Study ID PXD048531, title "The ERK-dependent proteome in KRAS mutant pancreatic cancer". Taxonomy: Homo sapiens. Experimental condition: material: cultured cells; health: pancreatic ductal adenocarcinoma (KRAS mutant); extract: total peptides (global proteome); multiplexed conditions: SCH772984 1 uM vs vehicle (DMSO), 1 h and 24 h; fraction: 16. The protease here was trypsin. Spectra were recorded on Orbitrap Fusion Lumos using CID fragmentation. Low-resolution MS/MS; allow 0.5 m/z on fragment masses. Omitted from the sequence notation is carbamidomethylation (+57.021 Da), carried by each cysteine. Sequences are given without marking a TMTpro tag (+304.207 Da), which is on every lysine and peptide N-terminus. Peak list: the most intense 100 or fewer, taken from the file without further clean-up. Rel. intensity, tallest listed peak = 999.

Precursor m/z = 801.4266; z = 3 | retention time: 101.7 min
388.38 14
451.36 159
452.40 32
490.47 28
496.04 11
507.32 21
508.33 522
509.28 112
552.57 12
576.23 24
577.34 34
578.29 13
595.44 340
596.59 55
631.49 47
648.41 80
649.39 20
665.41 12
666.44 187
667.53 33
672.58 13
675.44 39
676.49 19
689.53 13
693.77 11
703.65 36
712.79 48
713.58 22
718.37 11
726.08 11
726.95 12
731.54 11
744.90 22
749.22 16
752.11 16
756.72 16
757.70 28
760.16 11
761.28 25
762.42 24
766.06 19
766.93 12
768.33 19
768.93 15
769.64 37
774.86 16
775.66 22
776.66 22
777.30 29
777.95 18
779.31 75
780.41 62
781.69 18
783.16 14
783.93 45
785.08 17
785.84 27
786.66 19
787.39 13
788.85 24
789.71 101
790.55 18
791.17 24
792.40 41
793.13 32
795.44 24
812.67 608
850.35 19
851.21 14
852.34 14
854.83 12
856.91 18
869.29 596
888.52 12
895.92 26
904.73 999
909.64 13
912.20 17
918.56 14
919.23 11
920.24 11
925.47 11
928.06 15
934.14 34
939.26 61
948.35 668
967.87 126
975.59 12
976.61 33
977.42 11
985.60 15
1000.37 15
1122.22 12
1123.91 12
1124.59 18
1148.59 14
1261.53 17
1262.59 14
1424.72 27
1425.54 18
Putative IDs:
- GDVVN(+0.98)QDDLYQALASGK [75%]
- GDVVNQ(+0.98)DDLYQALASGK [20%]
From protein: Glyoxylate reductase/hydroxypyruvate reductase (GRHPR, Q9UBQ7) | Protein positions: 246-262 | Taxon: Homo sapiens | Observed mass: 2401.258 Da
Explained peaks under the best match: 451.36: y(1)+, 452.40: y(1)+ isotope, 508.33: y(2)+, 509.28: y(2)+ isotope, 576.23: b(3)+, 577.34: y(3)-H2O+, 578.29: y(3)-H2O+ isotope, 595.44: y(3)+, 596.59: y(3)+ isotope, 631.49: b(9)++, 648.41: y(4)-H2O+, 649.39: y(4)-H2O+ isotope, 666.44: y(4)+, 667.53: y(4)+ isotope, 675.44: b(4)+, 676.49: b(4)+ isotope, 712.79: b(10)++, 812.67: b(12)++, 869.29: b(13)++, 904.73: b(14)++, 948.35: b(15)++, 967.87: b(16)-H2O++ or b(16)-NH3++, 976.61: b(16)++, 1424.72: b(10)+, 1425.54: b(10)+ isotope